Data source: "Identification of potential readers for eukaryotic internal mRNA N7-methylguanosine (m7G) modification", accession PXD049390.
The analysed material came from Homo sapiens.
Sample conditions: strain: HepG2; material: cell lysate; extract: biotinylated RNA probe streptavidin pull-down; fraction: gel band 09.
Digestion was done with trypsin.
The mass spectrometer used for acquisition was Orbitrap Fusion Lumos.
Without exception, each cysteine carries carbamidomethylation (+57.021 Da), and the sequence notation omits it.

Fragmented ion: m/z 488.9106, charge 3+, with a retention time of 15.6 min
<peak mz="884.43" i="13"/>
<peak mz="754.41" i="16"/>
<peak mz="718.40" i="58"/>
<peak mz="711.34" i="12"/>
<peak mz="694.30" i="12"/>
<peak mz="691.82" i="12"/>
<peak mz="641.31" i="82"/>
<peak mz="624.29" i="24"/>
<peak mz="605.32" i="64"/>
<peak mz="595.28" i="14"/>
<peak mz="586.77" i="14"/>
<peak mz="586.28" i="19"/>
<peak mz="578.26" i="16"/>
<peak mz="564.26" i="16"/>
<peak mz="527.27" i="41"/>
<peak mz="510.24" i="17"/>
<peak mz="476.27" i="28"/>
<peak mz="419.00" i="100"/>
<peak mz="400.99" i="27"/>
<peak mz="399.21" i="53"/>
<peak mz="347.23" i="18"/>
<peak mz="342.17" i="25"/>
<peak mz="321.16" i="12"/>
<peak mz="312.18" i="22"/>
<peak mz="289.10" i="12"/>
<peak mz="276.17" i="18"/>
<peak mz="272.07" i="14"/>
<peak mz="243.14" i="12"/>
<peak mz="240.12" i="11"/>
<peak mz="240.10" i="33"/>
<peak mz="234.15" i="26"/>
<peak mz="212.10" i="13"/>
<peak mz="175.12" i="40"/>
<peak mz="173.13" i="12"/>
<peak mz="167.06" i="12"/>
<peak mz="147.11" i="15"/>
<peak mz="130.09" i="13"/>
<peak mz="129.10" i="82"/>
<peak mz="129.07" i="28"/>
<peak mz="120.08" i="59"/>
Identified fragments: 175.12 y1 +R | 312.18 y2 +H | 399.21 y3 +S | 527.27 y4 +Q | 641.31 y5 +N | 321.16 y5++ | 754.41 y6 +L | 595.28 y9++ +QCF | 276.17 b2 +FK | 564.26 b4 +QC | 711.34 b5 +F | 510.24 y4-NH3 | 624.29 y5-NH3 | 884.43 y7-NH3 | 586.28 y9-H2O++ | 586.77 y9-NH3++ | 694.30 b5-NH3 | 289.10 QC internal | 120.08 imm F
Hits:
1. FKQCFLNQSHR (99%)
Modifications: only the fixed ones | Molecular formula: C64H97N21O17S | Explained intensity: 45% | Bond coverage: 8 of 10 | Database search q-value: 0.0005 | Protein: Mammaglobin-B (SCGB2A1, O75556) | Species: Homo sapiens | Neutral mass: 1463.710 Da